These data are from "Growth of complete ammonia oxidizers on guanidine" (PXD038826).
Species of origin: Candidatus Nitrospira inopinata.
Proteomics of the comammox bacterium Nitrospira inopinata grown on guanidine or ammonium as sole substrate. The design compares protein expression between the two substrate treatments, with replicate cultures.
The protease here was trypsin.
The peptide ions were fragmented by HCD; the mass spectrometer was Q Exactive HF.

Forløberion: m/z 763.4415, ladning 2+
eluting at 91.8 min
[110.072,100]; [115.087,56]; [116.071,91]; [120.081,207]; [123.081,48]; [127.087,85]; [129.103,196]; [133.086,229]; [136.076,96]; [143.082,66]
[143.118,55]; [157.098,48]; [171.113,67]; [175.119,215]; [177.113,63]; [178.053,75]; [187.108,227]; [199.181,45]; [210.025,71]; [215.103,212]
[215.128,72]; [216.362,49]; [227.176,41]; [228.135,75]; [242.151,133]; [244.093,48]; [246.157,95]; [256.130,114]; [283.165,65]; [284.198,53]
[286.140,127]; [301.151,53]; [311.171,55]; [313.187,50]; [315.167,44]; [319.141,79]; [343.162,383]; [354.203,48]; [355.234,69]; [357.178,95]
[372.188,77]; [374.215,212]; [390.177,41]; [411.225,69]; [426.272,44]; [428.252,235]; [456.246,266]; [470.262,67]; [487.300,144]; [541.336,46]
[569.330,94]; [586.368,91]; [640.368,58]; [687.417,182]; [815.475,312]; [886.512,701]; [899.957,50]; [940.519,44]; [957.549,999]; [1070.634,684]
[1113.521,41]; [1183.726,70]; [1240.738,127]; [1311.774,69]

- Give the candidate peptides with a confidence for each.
  DVAGLLAAQTVLGAAR 99%

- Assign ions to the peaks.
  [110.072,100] ?; [115.087,56] AA-28 internal; [116.071,91] ?; [120.081,207] ?; [123.081,48] ?; [127.087,85] ?; [129.103,196] ?; [133.086,229] ?; [136.076,96] ?; [143.082,66] AA internal
[143.118,55] VA-28 internal; [157.098,48] ?; [171.113,67] VA internal; [175.119,215] y1; [177.113,63] ?; [178.053,75] ?; [187.108,227] a2; [199.181,45] LL-28 internal; [210.025,71] ?; [215.103,212] b2
[215.128,72] ?; [216.362,49] ?; [227.176,41] LL internal; [228.135,75] VAG internal; [242.151,133] AGL internal; [244.093,48] ?; [246.157,95] y2; [256.130,114] ?; [283.165,65] ?; [284.198,53] GLL internal
[286.140,127] b3; [301.151,53] AQT internal; [311.171,55] ?; [313.187,50] LGAA internal; [315.167,44] a4; [319.141,79] ?; [343.162,383] b4; [354.203,48] ?; [355.234,69] AGLL internal; [357.178,95] ?
[372.188,77] AAQT internal; [374.215,212] y4; [390.177,41] ?; [411.225,69] ?; [426.272,44] ?; [428.252,235] a5; [456.246,266] b5; [470.262,67] ?; [487.300,144] y5; [541.336,46] a6
[569.330,94] b6; [586.368,91] y6; [640.368,58] b7; [687.417,182] y7; [815.475,312] y8; [886.512,701] y9; [899.957,50] ?; [940.519,44] b10; [957.549,999] y10; [1070.634,684] y11
[1113.521,41] ?; [1183.726,70] y12; [1240.738,127] y13; [1311.774,69] y14